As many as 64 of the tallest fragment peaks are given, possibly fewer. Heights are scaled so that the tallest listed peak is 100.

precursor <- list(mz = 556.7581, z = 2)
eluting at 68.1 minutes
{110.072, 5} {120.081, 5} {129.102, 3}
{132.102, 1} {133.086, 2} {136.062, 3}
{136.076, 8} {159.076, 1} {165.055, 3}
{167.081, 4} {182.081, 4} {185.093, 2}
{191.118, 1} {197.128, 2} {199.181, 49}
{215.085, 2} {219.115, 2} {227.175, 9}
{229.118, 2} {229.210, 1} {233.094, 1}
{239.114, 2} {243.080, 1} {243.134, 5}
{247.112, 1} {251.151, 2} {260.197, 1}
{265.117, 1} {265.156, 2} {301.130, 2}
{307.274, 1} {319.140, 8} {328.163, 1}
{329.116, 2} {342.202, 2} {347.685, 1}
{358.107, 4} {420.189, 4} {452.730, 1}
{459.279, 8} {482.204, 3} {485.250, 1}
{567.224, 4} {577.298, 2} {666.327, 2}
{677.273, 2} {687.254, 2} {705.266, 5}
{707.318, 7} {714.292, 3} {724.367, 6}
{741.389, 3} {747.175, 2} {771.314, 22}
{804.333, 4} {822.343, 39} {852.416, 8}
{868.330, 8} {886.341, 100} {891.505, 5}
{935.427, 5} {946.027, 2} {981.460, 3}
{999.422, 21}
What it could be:
#1 IIDGFM(+15.99)THY (99%)
PTMs: oxidation on M6
Elemental formula: C51H73N11O15S
Bond coverage: 8 of 8
Organism: Homo sapiens
Precursor neutral mass: 1111.502 Da
Assigned peaks:
  182.081 y1 +Y
  319.140 y2 +H
  420.189 y3 +T
  567.224 y4 +M(+15.99)
  714.292 y5 +F
  771.314 y6 +G
  886.341 y7 +D
  999.422 y8 +I
  227.175 b2 +II
  342.202 b3 +D
  301.130 y2-H2O
  707.318 y6-CH4SO
  822.343 y7-CH4SO
  868.330 y7-H2O
  935.427 y8-CH4SO
  199.181 a2
  229.118 int(ID)
  239.114 int(TH)
  110.072 imm. H
  120.081 imm. F
  136.076 imm. Y

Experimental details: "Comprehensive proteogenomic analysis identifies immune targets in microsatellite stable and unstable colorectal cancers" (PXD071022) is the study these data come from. The sample was obtained from Homo sapiens. Experimental condition: material: primary tumor tissue (colon); clinical group: colorectal adenocarcinoma; extract: HLA class I peptides (W6/32 immunoprecipitation). Digestion enzyme: none used. Instrument = Orbitrap Ascend.